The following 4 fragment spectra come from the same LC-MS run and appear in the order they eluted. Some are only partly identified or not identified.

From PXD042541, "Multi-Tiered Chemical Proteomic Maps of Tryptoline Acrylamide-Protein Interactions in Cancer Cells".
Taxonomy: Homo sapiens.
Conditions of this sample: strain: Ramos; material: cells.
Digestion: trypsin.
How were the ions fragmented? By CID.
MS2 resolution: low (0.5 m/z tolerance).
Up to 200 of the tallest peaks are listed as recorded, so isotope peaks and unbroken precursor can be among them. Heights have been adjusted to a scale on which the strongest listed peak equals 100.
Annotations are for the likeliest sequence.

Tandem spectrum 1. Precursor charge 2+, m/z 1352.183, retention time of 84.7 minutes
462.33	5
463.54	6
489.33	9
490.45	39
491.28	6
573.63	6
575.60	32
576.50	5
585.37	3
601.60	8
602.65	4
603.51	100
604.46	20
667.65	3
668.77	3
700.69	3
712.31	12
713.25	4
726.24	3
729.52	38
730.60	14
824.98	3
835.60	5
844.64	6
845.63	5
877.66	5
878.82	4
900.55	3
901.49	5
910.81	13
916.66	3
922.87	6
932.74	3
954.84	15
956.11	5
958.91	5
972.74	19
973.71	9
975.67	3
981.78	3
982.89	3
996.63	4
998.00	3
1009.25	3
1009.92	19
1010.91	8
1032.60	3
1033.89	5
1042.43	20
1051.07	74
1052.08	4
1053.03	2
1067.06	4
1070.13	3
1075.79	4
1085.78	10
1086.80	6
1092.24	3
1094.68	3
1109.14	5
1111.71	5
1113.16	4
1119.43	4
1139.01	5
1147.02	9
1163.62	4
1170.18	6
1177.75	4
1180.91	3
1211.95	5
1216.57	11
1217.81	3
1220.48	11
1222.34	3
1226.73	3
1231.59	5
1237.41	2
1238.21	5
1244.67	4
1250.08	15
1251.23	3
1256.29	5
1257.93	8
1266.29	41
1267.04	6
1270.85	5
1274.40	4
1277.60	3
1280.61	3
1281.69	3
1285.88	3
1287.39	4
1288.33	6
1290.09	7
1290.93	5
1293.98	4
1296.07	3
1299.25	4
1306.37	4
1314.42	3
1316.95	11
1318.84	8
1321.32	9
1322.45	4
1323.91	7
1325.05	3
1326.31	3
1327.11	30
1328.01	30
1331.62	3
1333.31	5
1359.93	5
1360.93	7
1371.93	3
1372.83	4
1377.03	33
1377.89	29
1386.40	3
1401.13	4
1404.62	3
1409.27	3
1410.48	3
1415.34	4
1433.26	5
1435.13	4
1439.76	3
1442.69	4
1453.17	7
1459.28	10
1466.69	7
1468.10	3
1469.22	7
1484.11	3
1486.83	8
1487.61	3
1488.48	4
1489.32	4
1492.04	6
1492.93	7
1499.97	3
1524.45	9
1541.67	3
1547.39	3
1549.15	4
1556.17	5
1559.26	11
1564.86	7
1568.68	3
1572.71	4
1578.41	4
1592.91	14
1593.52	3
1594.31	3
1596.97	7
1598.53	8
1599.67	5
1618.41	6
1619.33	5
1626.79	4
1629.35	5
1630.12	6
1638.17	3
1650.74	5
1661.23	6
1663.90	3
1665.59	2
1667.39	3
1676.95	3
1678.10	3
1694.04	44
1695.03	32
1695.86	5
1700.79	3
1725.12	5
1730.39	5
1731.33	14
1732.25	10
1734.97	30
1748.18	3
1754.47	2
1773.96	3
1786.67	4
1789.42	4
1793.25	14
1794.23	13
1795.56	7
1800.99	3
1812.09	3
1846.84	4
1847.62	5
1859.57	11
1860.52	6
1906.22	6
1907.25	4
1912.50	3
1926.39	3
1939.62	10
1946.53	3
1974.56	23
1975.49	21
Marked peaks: [(601.60, "y(6)"), (729.52, "y(7) +Q"), (844.64, "y(8) +D"), (972.74, "y(9) +Q"), (1085.78, "y(10) +I"), (1377.03, "y(12) +C[+57.0215]M"), (1592.91, "y(14) +TD"), (1694.04, "y(15) +T"), (1793.25, "y(16) +V"), (1906.22, "y(17) +L"), (490.45, "b(2) +[+304.2071]-GQ"), (603.51, "b(3) +I"), (700.69, "b(4) +P"), (910.81, "b(6) +PL"), (1009.92, "b(7) +V"), (1211.95, "b(9) +TT"), (1327.11, "b(10) +D"), (1486.83, "b(11) +C[+57.0215]"), (1731.33, "b(13) +MI"), (954.84, "y(9)-H2O"), (575.60, "a(3)"), (491.28, "b(2)+i"), (602.65, "y(6)+i"), (604.46, "b(3)+i"), (730.60, "y(7)+i"), (973.71, "y(9)+i"), (1010.91, "b(7)+i"), (1086.80, "y(10)+i"), (1328.01, "b(10)+i"), (1377.89, "y(12)+i"), (1695.03, "y(15)+i"), (1732.25, "b(13)+i"), (1794.23, "y(16)+i"), (1907.25, "y(17)+i")]
Best hit: [+304.2071]-GQIPPLVTTDC[+57.0215]MIQDQGNASPR at M+1
Reliability: 98%
Close rivals: nothing close
Modifications: a TMTpro tag on the N-terminus and carbamidomethylation on C11
Formula: C107[13C]7H189N31[15N]2O38S2
Calculated monoisotopic mass: 2701.3488 Da
Share of listed intensity explained: 41%

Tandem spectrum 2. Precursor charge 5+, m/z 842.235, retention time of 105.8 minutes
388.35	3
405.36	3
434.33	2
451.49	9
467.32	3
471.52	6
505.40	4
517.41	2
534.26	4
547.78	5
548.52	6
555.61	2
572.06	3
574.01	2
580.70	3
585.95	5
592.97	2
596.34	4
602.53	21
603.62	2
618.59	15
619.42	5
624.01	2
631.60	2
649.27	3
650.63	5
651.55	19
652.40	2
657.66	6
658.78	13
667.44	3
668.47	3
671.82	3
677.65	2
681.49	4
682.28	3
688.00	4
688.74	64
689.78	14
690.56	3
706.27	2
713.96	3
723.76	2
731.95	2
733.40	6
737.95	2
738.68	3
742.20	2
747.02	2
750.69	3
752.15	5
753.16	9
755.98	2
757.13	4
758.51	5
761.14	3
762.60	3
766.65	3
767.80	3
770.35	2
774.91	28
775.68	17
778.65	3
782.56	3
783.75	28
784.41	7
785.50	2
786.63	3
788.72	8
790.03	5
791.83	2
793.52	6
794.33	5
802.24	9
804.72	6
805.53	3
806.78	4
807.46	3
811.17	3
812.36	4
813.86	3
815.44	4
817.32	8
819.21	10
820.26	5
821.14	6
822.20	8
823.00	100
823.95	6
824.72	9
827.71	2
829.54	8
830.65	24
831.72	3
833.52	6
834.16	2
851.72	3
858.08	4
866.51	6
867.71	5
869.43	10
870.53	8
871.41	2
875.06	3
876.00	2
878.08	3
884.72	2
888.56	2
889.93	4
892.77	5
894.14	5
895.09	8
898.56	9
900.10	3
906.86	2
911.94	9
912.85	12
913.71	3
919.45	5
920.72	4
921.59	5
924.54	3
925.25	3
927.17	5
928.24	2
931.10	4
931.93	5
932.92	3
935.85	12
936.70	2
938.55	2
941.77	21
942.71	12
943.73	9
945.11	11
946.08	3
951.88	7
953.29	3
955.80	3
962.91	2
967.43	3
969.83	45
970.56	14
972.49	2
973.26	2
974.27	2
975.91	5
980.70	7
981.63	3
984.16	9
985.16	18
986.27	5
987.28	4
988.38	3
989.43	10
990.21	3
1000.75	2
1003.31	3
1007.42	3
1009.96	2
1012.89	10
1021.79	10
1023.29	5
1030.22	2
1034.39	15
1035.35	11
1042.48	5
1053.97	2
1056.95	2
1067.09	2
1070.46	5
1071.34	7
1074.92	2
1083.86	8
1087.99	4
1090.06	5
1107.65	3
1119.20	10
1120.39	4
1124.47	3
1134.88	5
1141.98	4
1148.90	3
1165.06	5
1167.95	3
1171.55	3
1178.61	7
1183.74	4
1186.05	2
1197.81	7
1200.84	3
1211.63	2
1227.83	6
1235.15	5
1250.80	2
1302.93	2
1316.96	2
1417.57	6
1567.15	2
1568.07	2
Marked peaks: [(651.55, "y(10)^2"), (802.24, "y(13)^2 +ADD"), (1034.39, "y(17)^2"), (1119.20, "y(19)^2 +AV"), (505.40, "b(2) +[+304.2071]-SL"), (618.59, "b(3) +I"), (830.65, "b(5) +PD"), (688.74, "b(7)^2 +IK[+304.2071]"), (1021.79, "b(14)^2"), (969.83, "b(22)^3"), (602.53, "y(10)-H3PO4^2"), (753.16, "y(13)-H3PO4^2"), (935.85, "y(16)-H3PO4^2"), (869.43, "b(19)^3 or y(23)-NH3^3"), (912.85, "y(24)^3 or b(12)-H2O^2"), (823.00, "precursor-H3PO4^5"), (619.42, "b(3)+i"), (831.72, "b(5)+i")]
Best hit: [+304.2071]-SLIPDIK[+304.2071]PLAGQEAVVDLHADDSRISEDET[+79.9663]ER
Reliability: 40%
Close rivals: [+304.2071]-SLIPDIK[+304.2071]PLAGQEAVVDLHADDSRIS[+79.9663]EDETER [30%]; [+304.2071]-SLIPDIK[+304.2071]PLAGQEAVVDLHADDS[+79.9663]RISEDETER [10%]

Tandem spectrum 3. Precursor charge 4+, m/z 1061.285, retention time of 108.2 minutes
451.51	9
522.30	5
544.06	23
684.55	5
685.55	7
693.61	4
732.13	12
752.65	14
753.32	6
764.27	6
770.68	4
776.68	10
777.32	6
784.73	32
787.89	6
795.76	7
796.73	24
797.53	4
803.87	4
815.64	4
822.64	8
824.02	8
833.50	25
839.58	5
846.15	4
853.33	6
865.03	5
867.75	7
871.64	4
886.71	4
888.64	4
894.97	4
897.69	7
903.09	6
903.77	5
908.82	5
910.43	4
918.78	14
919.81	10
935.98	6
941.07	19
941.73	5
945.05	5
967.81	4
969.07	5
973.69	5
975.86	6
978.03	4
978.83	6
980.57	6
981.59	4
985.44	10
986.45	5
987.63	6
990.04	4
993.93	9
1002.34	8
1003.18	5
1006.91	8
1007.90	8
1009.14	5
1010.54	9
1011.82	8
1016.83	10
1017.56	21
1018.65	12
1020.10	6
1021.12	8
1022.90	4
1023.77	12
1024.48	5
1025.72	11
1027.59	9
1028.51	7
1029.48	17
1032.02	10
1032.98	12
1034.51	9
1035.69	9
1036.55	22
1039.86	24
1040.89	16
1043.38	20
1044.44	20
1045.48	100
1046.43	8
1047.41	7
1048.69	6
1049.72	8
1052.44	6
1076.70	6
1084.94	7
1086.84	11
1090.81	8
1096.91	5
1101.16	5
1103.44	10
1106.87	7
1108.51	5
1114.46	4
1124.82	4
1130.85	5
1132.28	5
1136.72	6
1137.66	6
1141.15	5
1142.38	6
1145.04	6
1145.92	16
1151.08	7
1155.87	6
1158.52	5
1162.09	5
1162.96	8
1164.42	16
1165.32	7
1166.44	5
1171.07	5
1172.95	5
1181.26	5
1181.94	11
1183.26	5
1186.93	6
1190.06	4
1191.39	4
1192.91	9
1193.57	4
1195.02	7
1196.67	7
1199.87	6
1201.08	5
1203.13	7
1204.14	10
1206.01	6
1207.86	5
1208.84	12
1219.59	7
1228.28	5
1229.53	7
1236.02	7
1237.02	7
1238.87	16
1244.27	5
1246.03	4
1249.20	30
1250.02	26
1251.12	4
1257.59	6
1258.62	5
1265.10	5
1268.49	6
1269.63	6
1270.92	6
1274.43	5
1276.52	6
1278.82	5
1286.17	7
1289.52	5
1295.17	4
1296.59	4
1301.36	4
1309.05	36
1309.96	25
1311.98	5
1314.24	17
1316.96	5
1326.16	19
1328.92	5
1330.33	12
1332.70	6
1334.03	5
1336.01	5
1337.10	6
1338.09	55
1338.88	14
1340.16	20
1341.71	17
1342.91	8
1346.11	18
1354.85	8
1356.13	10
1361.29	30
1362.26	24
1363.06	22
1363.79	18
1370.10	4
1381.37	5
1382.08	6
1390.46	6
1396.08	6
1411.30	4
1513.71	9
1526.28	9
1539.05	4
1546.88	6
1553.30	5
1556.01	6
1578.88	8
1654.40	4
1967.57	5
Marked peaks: [(918.78, "y(15)^2"), (1338.09, "y(23)^2"), (1036.55, "y(24)^3 +K[+304.2071]"), (784.73, "b(8)^2"), (941.07, "b(11)^2 +PSE"), (1204.14, "b(16)^2"), (1326.16, "b(18)^2 +ED"), (732.13, "y(12)^2 or y(18)^3"), (1145.92, "y(19)^2 or b(15)^2")]
Best hit: [+304.2071]-QEM[+15.9949]LLSLK[+304.2071]PSEAPELDEDEGFGDWSQRPEQR at M+1
Reliability: 45%
Close rivals: [+304.2071]-QEM[+15.9949]LLSLK[+304.2071]PSEAPELDEDEGFGDWSQ[+0.9840]RPEQR [30%]; [+304.2071]-QEM[+15.9949]LLSLK[+304.2071]PSEAPELDEDEGFGDWSQRPEQ[+0.9840]R [15%]

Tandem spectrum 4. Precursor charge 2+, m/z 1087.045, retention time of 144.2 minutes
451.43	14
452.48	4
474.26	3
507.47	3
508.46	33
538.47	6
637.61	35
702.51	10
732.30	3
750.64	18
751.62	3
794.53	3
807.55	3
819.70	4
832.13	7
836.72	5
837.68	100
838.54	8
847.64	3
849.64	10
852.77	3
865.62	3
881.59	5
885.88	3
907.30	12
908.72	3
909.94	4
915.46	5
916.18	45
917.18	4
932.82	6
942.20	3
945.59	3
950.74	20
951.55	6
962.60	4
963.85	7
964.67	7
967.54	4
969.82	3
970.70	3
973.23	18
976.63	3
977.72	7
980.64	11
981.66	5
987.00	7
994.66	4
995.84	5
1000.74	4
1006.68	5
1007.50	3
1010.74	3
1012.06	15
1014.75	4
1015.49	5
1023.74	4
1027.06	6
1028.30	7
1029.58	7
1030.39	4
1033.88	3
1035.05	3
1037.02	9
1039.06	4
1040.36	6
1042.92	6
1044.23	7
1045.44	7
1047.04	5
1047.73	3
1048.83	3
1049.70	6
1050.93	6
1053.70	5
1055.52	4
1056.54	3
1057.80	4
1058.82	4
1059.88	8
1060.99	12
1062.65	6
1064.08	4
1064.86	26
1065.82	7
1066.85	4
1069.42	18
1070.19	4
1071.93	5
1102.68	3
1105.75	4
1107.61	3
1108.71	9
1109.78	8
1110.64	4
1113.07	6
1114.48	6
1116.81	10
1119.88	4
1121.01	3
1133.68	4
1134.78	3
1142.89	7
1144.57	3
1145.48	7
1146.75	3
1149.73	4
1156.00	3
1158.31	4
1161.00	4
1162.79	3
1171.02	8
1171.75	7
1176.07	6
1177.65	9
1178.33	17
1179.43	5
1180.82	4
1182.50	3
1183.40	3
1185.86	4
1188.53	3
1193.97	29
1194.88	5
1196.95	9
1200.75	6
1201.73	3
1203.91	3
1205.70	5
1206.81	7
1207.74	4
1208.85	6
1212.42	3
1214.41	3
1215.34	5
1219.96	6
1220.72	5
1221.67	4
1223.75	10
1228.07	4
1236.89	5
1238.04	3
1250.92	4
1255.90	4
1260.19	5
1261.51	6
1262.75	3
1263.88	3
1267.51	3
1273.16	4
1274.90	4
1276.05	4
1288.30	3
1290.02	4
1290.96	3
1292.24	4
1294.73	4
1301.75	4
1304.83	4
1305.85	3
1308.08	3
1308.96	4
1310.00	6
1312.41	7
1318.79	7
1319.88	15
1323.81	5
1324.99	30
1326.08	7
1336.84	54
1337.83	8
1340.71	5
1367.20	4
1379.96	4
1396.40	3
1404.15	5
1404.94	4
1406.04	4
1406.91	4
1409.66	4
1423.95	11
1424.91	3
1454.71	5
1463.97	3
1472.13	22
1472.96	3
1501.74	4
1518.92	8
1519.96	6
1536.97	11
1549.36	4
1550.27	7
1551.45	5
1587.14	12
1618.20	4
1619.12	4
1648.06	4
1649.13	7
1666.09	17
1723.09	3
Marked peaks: [(451.43, "y(1) +K[+304.2071]"), (508.46, "y(2) +G"), (637.61, "y(3) +E"), (750.64, "y(4) +L"), (837.68, "y(5) +S"), (950.74, "y(6) +I"), (1064.86, "y(7) +N"), (1193.97, "y(8) +E"), (1324.99, "y(9) +M"), (1472.13, "y(10) +F"), (1587.14, "y(11) +D"), (916.18, "y(13)^2 +PF"), (973.23, "y(14)^2 +N"), (702.51, "b(6)"), (849.64, "b(7) +F"), (980.64, "b(8) +M"), (1223.75, "b(10) +EN"), (1336.84, "b(11) +I"), (1423.95, "b(12) +S"), (1536.97, "b(13) +L"), (1666.09, "b(14) +E"), (1723.09, "b(15) +G"), (907.30, "y(13)-H2O^2"), (962.60, "b(8)-H2O"), (1205.70, "b(10)-H2O"), (1318.79, "b(11)-H2O"), (1319.88, "b(11)-NH3"), (1518.92, "b(13)-H2O"), (452.48, "y(1)+i"), (751.62, "y(4)+i"), (838.54, "y(5)+i"), (951.55, "y(6)+i"), (981.66, "b(8)+i"), (1065.82, "y(7)+i"), (1194.88, "y(8)+i"), (1326.08, "y(9)+i"), (1337.83, "b(11)+i"), (1424.91, "b(12)+i"), (1472.96, "y(10)+i")]
Best hit: VENPFDFMENISLEGK[+304.2071]
Reliability: 99%
Close rivals: nothing close
Modifications: a TMTpro tag on K16
Formula: C91[13C]7H150N20[15N]2O31S
Calculated monoisotopic mass: 2172.0734 Da
Share of listed intensity explained: 45%